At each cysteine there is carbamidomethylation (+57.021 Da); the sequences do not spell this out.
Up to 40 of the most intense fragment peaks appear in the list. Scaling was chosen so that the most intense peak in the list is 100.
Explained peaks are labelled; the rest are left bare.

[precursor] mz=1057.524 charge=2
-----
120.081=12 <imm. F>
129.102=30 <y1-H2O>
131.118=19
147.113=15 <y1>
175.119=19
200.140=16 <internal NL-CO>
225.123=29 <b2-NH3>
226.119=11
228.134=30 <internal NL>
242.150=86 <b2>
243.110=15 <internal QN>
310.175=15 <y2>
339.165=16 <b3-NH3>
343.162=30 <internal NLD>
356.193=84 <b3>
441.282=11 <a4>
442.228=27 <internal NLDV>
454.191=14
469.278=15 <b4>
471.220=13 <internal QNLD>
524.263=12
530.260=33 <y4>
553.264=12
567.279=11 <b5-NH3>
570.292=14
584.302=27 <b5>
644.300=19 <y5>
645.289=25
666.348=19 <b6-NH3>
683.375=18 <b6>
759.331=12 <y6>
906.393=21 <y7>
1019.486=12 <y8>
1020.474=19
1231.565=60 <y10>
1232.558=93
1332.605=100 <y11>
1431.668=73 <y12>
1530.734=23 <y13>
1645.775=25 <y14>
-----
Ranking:
* LQNLDVVTPDLFDNGYYK, probability 99%
Monoisotopic mass: 2113.0368 Da
Explained intensity: 79%
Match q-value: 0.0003
From protein: Peroxidase (LOC100840693, I1J3Q5)
Protein positions: 232-249
Measured neutral mass: 2113.033 Da

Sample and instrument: The sample was prepared from Brachypodium distachyon. Sample details: material: leaf; health: healthy; extract: co-immunoprecipitation eluate, in-gel trypsin digest. Protease used: trypsin. The experiment used Q Exactive HF as its mass spectrometer. The software merged each recognised isotope cluster into one peak at charge 1.